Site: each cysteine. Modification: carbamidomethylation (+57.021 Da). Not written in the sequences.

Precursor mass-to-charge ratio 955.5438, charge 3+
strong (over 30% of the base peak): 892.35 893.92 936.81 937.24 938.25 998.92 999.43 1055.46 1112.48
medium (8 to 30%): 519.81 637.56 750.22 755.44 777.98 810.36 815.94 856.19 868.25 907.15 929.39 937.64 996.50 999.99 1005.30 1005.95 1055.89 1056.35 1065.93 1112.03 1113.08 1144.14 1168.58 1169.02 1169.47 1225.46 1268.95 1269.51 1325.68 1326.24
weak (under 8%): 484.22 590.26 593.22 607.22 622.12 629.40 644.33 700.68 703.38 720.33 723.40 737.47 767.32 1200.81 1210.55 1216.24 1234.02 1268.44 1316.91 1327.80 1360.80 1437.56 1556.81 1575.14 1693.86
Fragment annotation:
m/z 703.38: y5
m/z 723.40: b13²⁺
m/z 737.47: b7-H2O
m/z 755.44: b7
m/z 767.32: y12²⁺
m/z 810.36: y13²⁺
m/z 892.35: y14²⁺
m/z 998.92: y16²⁺
m/z 1055.46: y17²⁺
m/z 1112.48: y18²⁺
m/z 1169.02: y19²⁺
m/z 1216.24: y20-H2O²⁺
m/z 1225.46: y20²⁺
m/z 1268.95: y21²⁺
m/z 1325.68: y22²⁺
First choice: TNLSLLLLITYSIITLLYIFDHER (prob. 0.99)
PTMs: none
Molecular formula: C136H218N30O37
Share of listed intensity explained: 35%
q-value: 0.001
From protein: Vacuolar membrane protease (PFF1, P38244)
Position in protein: 16-39
Protein's organism: Saccharomyces cerevisiae
Neutral mass: 2863.610 Da

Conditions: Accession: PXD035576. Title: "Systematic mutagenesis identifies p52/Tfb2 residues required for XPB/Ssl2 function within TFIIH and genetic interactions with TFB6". Species of origin: Saccharomyces cerevisiae. Experimental condition: material: Rad3-protein A immunoprecipitate (TFIIH) from whole-cell extract; medium: CSM minus leucine; extract: IgG pull-down, TEV elution, trypsin digest. The protease used was trypsin. Tandem mass spectra were obtained on Orbitrap Eclipse. Expect fragment mass errors of up to 0.5 m/z.